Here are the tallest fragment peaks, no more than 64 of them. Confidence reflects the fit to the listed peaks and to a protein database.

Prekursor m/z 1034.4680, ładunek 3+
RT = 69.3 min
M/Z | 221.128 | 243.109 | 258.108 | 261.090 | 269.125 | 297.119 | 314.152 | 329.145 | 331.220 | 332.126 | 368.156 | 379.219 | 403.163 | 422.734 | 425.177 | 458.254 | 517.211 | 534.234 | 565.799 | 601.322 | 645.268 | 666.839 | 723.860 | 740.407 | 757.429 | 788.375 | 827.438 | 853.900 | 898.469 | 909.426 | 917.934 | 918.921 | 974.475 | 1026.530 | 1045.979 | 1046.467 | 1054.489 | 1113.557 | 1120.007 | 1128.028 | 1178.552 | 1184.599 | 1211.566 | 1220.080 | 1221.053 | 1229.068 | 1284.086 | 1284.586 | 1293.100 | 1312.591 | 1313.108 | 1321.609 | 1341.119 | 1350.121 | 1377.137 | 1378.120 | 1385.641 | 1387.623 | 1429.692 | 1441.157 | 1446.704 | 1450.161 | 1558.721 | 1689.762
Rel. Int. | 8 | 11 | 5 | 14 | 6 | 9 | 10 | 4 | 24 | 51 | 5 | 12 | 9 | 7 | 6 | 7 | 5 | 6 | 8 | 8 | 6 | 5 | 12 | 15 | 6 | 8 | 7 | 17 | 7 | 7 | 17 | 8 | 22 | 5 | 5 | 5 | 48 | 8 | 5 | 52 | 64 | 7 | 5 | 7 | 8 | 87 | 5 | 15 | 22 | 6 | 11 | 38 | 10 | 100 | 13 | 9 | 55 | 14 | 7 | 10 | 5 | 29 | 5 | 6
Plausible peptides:
1. AMEAGGQTTFC(cam)LQMENMASQASPSIERR | very strong, 99%
Elemental formula: C125H205N39O45S4
Calculated monoisotopic mass: 3100.3835 Da
Error: -0.4 ppm
Backbone bonds with an ion: 21 of 27
Organism: Dreissena polymorpha
Order not fixed by the main ion series: A1-M2, S19-Q20, P23-E26
Explained peaks:
243.109,GGQ internal
258.108,EAG internal
261.090,ME internal
331.220,y2
332.126,b3
379.219,y6++
403.163,b4
422.734,y7++
458.254,y8++
517.211,b6
565.799,y10++
601.322,y11++
645.268,b7
666.839,y12++
723.860,y13++
740.407,y6-NH3
757.429,y6
788.375,y14++
827.438,y7-NH3
853.900,y15++
898.469,y8-NH3
909.426,y16-NH3++
917.934,y16++
974.475,y17++
1026.530,y9-NH3
1045.979,y18-NH3++
1054.489,y18++
1113.557,y10-NH3
1128.028,y19++
1178.552,y20++
1184.599,y11-NH3
1220.080,y21-H2O++
1229.068,y21++
1284.086,y22-H2O++
1284.586,y22-NH3++
1293.100,y22++
1312.591,y23-H2O++
1313.108,y23-NH3++
1321.609,y23++
1341.119,y24-H2O++
1350.121,y24++
1377.137,y25-NH3++
1385.641,y25++
1429.692,y13-NH3
1441.157,y26-H2O++
1446.704,y13
1450.161,y26++
1558.721,y14-NH3
1689.762,y15-NH3

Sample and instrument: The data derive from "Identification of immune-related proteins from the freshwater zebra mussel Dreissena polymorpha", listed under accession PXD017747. Sample organism: Dreissena polymorpha. Digestion: trypsin. Note that the instrument was Q Exactive HF.